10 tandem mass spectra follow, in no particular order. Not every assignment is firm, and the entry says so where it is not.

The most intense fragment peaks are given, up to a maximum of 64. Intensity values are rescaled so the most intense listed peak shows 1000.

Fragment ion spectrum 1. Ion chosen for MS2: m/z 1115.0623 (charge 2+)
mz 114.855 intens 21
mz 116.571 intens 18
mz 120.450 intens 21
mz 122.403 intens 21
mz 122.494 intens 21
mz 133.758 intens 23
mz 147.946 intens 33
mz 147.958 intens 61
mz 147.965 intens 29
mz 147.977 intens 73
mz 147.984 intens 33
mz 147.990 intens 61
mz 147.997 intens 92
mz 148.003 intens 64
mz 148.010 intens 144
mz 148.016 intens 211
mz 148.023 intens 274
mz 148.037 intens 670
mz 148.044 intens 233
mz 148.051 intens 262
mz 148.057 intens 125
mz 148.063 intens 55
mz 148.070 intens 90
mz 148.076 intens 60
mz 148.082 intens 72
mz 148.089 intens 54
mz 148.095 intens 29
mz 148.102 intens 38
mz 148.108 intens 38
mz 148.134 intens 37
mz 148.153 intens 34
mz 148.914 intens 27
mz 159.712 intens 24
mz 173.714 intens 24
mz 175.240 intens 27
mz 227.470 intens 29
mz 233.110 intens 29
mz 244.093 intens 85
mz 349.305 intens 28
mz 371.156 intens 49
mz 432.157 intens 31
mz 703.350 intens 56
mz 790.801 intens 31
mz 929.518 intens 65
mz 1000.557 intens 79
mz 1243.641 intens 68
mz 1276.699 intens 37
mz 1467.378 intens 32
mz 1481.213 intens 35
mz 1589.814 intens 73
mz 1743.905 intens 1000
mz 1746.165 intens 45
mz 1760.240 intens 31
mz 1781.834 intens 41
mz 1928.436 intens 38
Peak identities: 244.09 (b3), 371.16 (int. GPDT), 703.35 (y6), 929.52 (y8), 1000.56 (y9), 1276.70 (y11), 1743.91 (y16)
Likeliest peptide: DAGIEPGPDTYLALLNAYAEK(+8.01)
Confidence: 90%
Mass error: +0.4 ppm
Explained intensity: 28%
Observed mass: 2228.110 Da
Order not shown by the fragments: D1-G3, I4-E5, P6-T10, Y11-L12, N16-K21

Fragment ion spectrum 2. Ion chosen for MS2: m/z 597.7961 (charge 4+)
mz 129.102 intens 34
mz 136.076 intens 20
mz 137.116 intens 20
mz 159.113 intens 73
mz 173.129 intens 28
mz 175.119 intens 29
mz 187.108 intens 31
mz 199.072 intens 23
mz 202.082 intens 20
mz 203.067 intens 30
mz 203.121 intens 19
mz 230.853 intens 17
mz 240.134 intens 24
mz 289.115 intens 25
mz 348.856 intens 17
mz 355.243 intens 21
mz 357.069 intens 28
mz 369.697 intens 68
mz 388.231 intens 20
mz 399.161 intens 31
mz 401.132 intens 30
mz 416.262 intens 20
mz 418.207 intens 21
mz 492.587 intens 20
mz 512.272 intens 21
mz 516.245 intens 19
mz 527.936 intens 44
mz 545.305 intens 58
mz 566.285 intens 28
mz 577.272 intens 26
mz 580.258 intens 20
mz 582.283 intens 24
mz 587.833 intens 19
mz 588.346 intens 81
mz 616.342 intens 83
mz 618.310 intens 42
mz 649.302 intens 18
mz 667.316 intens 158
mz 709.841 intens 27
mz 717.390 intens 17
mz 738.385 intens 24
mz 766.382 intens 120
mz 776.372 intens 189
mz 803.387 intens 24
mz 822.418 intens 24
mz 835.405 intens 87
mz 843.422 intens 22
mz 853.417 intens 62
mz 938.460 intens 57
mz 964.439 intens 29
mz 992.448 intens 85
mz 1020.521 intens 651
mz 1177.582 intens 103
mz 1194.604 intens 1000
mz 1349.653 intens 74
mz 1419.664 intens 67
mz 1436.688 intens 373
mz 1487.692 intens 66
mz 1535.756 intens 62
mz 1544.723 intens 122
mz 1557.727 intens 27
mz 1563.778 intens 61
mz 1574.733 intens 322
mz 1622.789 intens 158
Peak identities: 137.12 (y1-H2O), 289.12 (int. SNS), 355.24 (y3), 418.21 (b9-H2O^2), 566.29 (y10-NH3^2), 618.31 (y11^2), 649.30 (b7-H2O), 667.32 (b7), 709.84 (y13-H2O^2), 738.39 (a8), 766.38 (b8), 803.39 (y15-NH3^2), 822.42 (y7), 835.41 (b9-H2O), 853.42 (b9), 1020.52 (y9), 1349.65 (y12), 1419.66 (y13-NH3), 1436.69 (y13), 1535.76 (y14), 1622.79 (y15)
Likeliest peptide: AGK(+8.01)EESGVSVSNSQPTNESHSIK(+8.01)
Confidence: 90%
Mass error: +0.7 ppm
Explained intensity: 40%
Observed mass: 2387.155 Da
Order not shown by the fragments: A1-G7, S13-Q14, P15-T16, N17-H20, S21-K23

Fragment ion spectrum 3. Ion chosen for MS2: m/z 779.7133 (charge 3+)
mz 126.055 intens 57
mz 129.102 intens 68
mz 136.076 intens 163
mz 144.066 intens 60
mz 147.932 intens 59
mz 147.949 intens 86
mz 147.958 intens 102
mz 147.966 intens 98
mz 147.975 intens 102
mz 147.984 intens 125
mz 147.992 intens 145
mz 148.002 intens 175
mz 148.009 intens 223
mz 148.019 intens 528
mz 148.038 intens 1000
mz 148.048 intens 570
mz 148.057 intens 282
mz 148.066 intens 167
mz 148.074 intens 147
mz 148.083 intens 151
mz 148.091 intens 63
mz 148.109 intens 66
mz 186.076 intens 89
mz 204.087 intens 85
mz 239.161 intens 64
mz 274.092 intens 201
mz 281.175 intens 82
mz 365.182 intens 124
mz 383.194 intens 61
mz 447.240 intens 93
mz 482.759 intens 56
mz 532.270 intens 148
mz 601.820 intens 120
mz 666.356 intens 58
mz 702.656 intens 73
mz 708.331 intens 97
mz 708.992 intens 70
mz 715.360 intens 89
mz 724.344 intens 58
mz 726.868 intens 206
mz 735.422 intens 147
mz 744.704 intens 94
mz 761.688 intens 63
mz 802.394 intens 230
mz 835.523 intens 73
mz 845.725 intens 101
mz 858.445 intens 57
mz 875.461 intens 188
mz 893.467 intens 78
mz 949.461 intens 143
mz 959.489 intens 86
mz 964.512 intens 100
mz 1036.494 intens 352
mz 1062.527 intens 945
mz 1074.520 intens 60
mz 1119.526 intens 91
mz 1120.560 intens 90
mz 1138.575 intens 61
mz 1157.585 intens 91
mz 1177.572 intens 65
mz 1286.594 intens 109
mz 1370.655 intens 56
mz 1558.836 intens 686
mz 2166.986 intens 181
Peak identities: 136.08 (immonium Y), 281.18 (b5^2), 447.24 (b9^2), 482.76 (b10^2), 715.36 (y6), 724.34 (y21^3), 802.39 (y7), 875.46 (b9-H2O), 893.47 (b9), 949.46 (y8), 964.51 (b10), 1036.49 (y9), 1120.56 (b12-H2O), 1138.58 (b12), 1286.59 (y11), 1370.66 (b14-H2O)
Likeliest peptide: R(+10.01)LSPPSSSAASSYSFSDLNSTR(+10.01)
Confidence: 90%
Mass error: +1.4 ppm
Explained intensity: 19%
Observed mass: 2336.118 Da
Order not shown by the fragments: L2-P5, S6-A9, D17-R22

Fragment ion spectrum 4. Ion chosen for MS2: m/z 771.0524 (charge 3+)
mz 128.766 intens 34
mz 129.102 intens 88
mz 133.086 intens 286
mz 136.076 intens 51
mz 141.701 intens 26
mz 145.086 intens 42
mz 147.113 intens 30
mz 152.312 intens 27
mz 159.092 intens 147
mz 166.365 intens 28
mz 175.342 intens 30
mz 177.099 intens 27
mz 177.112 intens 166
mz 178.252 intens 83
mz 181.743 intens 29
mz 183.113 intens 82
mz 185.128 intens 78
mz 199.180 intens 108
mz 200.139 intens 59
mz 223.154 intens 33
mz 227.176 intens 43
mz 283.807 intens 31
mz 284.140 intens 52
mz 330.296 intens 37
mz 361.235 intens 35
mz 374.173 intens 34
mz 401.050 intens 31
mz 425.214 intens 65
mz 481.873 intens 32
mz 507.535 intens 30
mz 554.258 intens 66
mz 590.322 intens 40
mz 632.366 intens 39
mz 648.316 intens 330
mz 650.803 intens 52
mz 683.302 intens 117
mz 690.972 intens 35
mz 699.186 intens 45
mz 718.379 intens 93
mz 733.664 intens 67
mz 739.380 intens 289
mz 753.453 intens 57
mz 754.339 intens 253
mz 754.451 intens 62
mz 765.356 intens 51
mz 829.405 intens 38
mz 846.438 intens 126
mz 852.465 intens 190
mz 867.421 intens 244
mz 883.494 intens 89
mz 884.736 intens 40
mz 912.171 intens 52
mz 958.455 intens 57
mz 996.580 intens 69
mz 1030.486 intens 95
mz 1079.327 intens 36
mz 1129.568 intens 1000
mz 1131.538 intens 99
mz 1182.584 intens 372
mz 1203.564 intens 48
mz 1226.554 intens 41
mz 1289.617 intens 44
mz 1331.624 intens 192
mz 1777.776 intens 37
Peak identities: 136.08 (immonium Y), 159.09 (immonium W), 185.13 (y1), 284.14 (int. PW), 590.32 (y4), 718.38 (y5), 739.38 (b7), 829.41 (y6-NH3), 846.44 (y6), 852.47 (b8), 1129.57 (y8), 1182.58 (b11), 1331.62 (y10)
Likeliest peptide: IR(+10.01)EGMAALQSDPWQQELYR(+10.01)
Confidence: 90%
Mass error: +1.0 ppm
Explained intensity: 42%
Observed mass: 2310.135 Da
Order not shown by the fragments: I1-A7, S10-D11, P12-W13, E16-Y18

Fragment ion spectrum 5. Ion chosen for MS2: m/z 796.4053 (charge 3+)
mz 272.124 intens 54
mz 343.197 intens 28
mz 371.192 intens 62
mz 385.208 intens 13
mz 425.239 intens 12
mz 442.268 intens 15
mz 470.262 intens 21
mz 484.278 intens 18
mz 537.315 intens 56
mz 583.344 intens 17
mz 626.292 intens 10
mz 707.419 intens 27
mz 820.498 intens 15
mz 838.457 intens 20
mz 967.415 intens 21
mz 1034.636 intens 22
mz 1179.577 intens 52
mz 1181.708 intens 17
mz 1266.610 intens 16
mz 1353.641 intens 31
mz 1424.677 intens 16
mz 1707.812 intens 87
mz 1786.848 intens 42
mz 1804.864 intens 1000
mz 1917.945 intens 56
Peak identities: 272.12 (b3), 343.20 (a4), 371.19 (b4), 442.27 (a5), 470.26 (b5), 583.34 (b6), 626.29 (int. PPWASS), 838.46 (y6), 1179.58 (y9), 1266.61 (y10), 1353.64 (y11), 1424.68 (y12), 1707.81 (y14), 1786.85 (y15-H2O), 1804.86 (y15), 1917.95 (y16)
Likeliest peptide: VGDVVLPPWASSPEDFIQQHR(+10.01)
Confidence: 99%
Mass error: -0.2 ppm
Explained intensity: 88%
Observed mass: 2386.194 Da
Order not shown by the fragments: V1-D3, P8-W9, P13-D15, F16-R21

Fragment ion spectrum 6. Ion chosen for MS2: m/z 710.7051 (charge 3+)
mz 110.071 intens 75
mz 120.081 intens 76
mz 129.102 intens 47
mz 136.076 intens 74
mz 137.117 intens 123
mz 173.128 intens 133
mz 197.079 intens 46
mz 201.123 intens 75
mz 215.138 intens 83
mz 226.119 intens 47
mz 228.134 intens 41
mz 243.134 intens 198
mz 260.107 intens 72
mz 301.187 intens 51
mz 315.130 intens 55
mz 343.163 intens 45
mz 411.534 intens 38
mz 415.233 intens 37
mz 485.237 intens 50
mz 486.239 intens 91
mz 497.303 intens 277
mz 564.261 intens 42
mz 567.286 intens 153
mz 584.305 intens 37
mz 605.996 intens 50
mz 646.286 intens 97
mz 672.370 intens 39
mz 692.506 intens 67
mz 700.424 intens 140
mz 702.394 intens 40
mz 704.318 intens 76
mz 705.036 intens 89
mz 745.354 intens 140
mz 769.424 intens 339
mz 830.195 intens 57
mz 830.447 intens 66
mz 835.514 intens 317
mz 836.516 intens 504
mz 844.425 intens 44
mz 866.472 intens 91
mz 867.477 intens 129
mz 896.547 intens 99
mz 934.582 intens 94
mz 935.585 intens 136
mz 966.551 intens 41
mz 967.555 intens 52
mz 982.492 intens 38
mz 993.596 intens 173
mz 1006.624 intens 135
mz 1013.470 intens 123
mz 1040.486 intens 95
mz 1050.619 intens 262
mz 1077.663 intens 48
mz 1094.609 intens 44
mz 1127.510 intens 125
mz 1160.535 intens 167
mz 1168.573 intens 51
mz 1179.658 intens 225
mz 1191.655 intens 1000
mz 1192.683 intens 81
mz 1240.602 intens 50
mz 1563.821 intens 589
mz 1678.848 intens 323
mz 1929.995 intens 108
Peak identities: 110.07 (immonium H), 173.13 (a2), 201.12 (b2), 315.13 (y6-NH3^2), 564.26 (y11^2), 567.29 (b5), 646.29 (y6), 705.04 (precursor-NH3^3), 745.35 (y7), 1040.49 (y10), 1127.51 (y11), 1240.60 (y12), 1563.82 (y15), 1678.85 (y16), 1930.00 (y18)
Likeliest peptide: SLDK(+8.01)DPLLLSGTHVMEGSGR(+10.01)
Confidence: 85%
Runners-up: other (15%)
Mass error: +1.4 ppm
Explained intensity: 26%
Observed mass: 2129.093 Da
Order not shown by the fragments: S1-L2, D3-K4, P6-L8, G11-H13, M15-R20

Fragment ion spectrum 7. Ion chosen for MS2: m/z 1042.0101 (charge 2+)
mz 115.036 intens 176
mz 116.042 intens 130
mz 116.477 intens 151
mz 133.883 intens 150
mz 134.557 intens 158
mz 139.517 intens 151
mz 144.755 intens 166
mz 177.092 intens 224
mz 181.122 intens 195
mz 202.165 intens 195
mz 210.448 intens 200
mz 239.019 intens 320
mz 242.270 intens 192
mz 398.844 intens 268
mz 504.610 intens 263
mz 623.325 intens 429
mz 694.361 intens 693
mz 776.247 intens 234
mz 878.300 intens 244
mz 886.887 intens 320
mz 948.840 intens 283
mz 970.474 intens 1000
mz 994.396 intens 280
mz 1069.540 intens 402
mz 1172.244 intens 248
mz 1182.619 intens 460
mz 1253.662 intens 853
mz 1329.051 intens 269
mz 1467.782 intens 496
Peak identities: 623.33 (y5), 694.36 (y6), 970.47 (y8), 1069.54 (y9), 1182.62 (y10), 1253.66 (y11), 1467.78 (y13)
Likeliest peptide: AEDNADTLALVFEAPNQEK(+8.01)
Confidence: 90%
Mass error: +2.9 ppm
Explained intensity: 47%
Observed mass: 2082.006 Da
Order not shown by the fragments: A1-D6, T7-L8, F12-E13, P15-K19

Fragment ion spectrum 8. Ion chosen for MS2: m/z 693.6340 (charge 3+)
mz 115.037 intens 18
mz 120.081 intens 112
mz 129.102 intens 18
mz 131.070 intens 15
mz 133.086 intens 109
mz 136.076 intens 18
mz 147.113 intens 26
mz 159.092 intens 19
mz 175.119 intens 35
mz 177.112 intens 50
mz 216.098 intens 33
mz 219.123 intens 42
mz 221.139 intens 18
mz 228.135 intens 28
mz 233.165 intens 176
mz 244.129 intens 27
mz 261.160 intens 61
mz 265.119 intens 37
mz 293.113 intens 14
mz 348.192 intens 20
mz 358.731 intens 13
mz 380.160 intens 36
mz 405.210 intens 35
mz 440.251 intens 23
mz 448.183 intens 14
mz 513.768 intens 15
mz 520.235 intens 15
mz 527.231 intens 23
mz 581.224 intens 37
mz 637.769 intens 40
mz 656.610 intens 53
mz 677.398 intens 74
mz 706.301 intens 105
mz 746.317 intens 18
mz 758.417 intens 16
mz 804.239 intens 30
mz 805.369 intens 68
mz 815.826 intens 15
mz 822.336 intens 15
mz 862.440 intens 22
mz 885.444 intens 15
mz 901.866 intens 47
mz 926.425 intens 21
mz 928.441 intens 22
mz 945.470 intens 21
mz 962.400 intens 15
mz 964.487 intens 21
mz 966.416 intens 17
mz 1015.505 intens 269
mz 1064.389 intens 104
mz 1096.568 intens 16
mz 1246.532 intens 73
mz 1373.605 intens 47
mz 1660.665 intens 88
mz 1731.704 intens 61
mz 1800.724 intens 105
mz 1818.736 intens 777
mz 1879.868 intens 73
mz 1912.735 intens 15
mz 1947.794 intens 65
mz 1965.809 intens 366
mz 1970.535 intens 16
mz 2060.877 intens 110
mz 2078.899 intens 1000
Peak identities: 120.08 (immonium F), 175.12 (y1), 233.17 (a2), 261.16 (b2), 348.19 (b3), 405.21 (y3), 520.24 (y4), 706.30 (y6), 805.37 (y7), 1015.51 (y9), 1064.39 (b9), 1373.61 (b12), 1660.67 (y14), 1731.70 (y15), 1800.72 (y16-H2O), 1818.74 (y16), 1947.79 (y17-H2O), 1965.81 (y17), 2078.90 (precursor)
Likeliest peptide: LFSASEFEDPLVGEDTER, carrying a calcium ion in place of two protons (+37.947 Da) at an undetermined site
Confidence: 90%
Observed mass: 2077.880 Da

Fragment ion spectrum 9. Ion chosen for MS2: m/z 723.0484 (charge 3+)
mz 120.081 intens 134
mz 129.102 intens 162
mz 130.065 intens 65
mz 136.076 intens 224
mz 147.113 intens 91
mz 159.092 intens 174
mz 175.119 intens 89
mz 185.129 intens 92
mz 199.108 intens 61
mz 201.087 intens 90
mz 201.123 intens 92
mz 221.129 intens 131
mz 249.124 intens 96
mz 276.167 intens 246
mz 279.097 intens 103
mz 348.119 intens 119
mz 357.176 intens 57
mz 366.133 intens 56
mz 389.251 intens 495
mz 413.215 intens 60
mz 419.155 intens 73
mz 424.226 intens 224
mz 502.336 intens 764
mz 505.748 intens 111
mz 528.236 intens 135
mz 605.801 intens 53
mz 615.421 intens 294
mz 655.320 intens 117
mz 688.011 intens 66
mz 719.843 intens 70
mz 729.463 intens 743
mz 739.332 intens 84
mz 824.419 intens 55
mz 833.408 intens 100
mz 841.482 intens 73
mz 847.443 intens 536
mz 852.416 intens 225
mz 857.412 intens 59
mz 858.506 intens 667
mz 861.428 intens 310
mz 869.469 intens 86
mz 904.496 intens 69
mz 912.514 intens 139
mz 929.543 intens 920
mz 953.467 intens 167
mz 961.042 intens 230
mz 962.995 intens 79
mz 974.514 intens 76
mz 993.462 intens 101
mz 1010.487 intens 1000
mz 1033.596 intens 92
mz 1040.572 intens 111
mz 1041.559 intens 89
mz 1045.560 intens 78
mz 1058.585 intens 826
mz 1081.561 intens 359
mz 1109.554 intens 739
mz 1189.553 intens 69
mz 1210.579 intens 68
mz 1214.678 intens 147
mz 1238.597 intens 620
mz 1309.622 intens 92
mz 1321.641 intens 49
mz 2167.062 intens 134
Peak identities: 120.08 (immonium F), 159.09 (immonium W), 175.12 (y1), 201.09 (int. EA), 276.17 (y2), 357.18 (int. ENL), 389.25 (y3), 502.34 (y4), 505.75 (b8^2), 528.24 (b3), 615.42 (y5), 655.32 (b11^2), 719.84 (b12^2), 729.46 (y6), 739.33 (b5), 824.42 (a6), 833.41 (b14^2), 841.48 (y7-NH3), 852.42 (b6), 858.51 (y7), 912.51 (y8-NH3), 929.54 (y8), 953.47 (b7), 993.46 (b8-NH3), 1010.49 (b8), 1040.57 (y9-H2O), 1041.56 (y9-NH3), 1058.59 (y9), 1081.56 (a9), 1109.55 (b9), 1214.68 (y11), 1238.60 (b10)
Likeliest peptide: WFH(+57.02)PNITGVEAENLLLTR
Confidence: 65%
Runners-up: (+57.02)-WFHPNITGVEAENLLLTR (5%); other (30%)
The fragments leave the site open.
Observed mass: 2166.123 Da

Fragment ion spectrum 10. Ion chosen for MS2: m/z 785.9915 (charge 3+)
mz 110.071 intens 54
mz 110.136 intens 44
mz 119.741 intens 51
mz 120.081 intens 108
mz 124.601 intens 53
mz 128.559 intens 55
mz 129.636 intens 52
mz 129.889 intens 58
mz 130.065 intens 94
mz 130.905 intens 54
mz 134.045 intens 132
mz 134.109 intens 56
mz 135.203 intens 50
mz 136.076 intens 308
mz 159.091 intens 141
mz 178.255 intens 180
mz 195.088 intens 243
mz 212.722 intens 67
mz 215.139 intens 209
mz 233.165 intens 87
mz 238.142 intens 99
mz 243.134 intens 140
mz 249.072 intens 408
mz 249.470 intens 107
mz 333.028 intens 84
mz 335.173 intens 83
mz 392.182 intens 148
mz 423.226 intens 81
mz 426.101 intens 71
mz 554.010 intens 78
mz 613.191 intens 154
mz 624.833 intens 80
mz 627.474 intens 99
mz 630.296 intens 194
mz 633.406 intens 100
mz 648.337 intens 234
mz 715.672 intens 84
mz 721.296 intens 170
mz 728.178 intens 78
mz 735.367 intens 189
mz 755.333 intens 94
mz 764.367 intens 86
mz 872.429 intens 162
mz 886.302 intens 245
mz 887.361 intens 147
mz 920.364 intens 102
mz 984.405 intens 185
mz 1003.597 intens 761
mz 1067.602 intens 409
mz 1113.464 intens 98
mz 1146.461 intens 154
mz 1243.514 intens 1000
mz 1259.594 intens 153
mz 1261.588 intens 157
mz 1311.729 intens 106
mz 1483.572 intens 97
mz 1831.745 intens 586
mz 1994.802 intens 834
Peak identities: 120.08 (immonium F), 134.05 (y1), 136.08 (immonium Y), 215.14 (a2), 243.13 (b2), 249.07 (y2), 392.18 (int. YID), 887.36 (b7), 920.36 (y7), 984.41 (b8), 1113.46 (b9), 1146.46 (y9), 1243.51 (y10), 1831.75 (b15), 1994.80 (b16)
Likeliest peptide: IEEEEQEPEPPEPFEYIDD and a sodium ion in place of a proton (+21.982 Da), position not fixed by the fragments
Confidence: 90%
Observed mass: 2354.953 Da

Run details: The sample derives from Homo sapiens. The enzyme used for digestion was trypsin. The experiment used Orbitrap Fusion Lumos as its mass spectrometer. Fragment peaks have been charge-reduced to 1+ wherever their charge could be determined.